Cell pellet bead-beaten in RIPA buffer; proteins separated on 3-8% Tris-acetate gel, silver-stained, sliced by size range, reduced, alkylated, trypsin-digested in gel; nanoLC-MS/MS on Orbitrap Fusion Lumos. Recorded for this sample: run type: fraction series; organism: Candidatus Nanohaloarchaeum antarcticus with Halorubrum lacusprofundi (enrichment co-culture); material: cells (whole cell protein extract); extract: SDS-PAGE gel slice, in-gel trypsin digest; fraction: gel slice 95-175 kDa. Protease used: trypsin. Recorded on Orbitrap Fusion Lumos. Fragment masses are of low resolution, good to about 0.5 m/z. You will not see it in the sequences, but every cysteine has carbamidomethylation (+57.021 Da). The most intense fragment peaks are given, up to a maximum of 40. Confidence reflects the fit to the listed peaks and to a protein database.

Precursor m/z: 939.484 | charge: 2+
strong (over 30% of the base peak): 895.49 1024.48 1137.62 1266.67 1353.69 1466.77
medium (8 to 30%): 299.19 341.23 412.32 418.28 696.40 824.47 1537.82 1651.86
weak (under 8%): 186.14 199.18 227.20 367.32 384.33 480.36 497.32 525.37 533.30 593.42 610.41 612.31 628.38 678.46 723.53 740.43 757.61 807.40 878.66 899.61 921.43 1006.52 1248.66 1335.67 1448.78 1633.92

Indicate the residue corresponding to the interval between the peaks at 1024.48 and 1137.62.
The gap equals 113.14 and corresponds to leucine or isoleucine (L/I), which has a residue mass of 113.08.

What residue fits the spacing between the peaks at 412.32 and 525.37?
Between the peaks lies a gap of 113.05, matching leucine or isoleucine (L/I), for which the residue mass is 113.08.

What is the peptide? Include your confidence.
* LINALSELEAQYDGSVR: 0.99

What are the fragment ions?
199.18 is a2, 227.20 is b2, 341.23 is b3, 384.33 is a4, 412.32 is b4, 418.28 is y4, 497.32 is a5, 525.37 is b5, 533.30 is y5, 612.31 is b6, 678.46 is y6-H2O, 696.40 is y6, 723.53 is b7-H2O, 807.40 is y7-NH3, 824.47 is y7, 895.49 is y8, 1006.52 is y9-H2O, 1024.48 is y9, 1137.62 is y10, 1248.66 is y11-H2O, 1266.67 is y11, 1335.67 is y12-H2O, 1353.69 is y12, 1448.78 is y13-H2O, 1466.77 is y13, 1537.82 is y14, 1633.92 is y15-H2O, 1651.86 is y15

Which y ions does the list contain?
y4, y5, y6, y7, y8, y9, y10, y11, y12, y13, y14 and y15.

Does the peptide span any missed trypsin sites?
No, none.

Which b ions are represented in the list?
b2, b3, b4, b5 and b6.